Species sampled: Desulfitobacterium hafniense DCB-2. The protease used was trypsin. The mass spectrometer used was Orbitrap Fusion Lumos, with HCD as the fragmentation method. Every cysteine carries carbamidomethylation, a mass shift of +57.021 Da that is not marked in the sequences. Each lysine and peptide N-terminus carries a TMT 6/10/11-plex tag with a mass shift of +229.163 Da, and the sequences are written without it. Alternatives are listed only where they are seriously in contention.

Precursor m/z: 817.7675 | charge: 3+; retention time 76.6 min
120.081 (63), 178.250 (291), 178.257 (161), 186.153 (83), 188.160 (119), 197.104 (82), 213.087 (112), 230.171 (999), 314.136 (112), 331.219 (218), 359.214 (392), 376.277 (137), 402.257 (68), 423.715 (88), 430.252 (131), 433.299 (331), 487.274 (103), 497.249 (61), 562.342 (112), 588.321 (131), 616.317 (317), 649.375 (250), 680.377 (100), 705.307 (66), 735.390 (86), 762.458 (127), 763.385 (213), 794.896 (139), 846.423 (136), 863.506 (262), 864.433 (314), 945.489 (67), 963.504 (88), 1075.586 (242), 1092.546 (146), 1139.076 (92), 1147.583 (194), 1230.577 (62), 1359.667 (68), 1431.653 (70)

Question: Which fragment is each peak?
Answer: y1 376.277 | y2 433.299 | y3 562.342 | y4 649.375 | y5 762.458 | y6 863.506 | y8 1075.586 | y11 2+ 680.377 | b1 359.214 | b2 430.252 | b3 487.274 | b4 616.317 | b5 763.385 | b6 864.433 | b7 963.504 | b8 1092.546 | b13 2+ 794.896 | b6-H2O 846.423 | b11-NH3 1359.667 | a1 331.219 | a2 402.257 | a4 588.321 | a5 735.390 | internal PD 213.087 | internal PDT 314.136 | F immonium 120.081 | whole tag 230.171

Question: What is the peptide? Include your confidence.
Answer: EAGEFTVEAGRPDTLSEGK
P(correct): 0.99
Other possibilities: none

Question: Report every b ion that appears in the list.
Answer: b1, b2, b3, b4, b5, b6, b7, b8 and b13.

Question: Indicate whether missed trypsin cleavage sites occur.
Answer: Zero.

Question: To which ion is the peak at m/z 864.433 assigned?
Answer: m/z 864.433 is labelled b6, which refers to the first 6 residues (EAGEFT), charge 1+.